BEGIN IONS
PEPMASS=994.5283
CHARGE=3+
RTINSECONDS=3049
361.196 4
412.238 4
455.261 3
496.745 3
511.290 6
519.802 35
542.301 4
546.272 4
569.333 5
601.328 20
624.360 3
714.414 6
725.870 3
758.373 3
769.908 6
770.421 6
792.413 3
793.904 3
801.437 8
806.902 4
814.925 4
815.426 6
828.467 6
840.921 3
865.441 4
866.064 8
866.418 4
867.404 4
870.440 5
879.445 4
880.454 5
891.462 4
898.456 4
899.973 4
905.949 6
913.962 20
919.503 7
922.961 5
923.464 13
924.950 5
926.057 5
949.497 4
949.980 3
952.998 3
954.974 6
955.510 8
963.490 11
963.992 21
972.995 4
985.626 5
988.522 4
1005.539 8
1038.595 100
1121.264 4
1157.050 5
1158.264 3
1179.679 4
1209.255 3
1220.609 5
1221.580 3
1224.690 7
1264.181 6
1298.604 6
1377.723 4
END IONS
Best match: LNNLSFLYLDHNALESVPLNLPESLR
Posterior probability: 90%
Mods: none
Chemical formula: C135H213N35O41
Calculated monoisotopic mass: 2980.5658 Da
Mass error: -0.9 ppm
Explained intensity: 58%
Organism: Ovis aries
Neutral mass: 2980.563 Da
Assignments:
ion	m/z
y5	601.328
y6	714.414
y7	828.467
y9	1038.595
y9^2	519.802
y10^2	569.333
y11	1224.690
y22^2	1264.181
y24^2	1377.723
b4	455.261
b5	542.301
b13^2	758.373
b14^2	814.925
b15^2	879.445
b16^2	922.961
y9-NH3^2	511.290
b15-H2O^2	870.440
b16-H2O^2	913.962
b17-H2O^2	963.490
b17-NH3^2	963.992
precursor-H2O^3	988.522
b14^2 iso1	815.426

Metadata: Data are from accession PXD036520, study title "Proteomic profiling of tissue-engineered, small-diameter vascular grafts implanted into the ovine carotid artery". The sample material stems from Ovis aries. Tissue homogenised in T-PER with protease inhibitors, acetone precipitation, urea, DTT/iodoacetamide, trypsin digestion, stage-tip desalting; label-free shotgun UHPLC-MS/MS on timsTOF Pro. For digestion, trypsin was used. Acquisition was done on timsTOF Pro.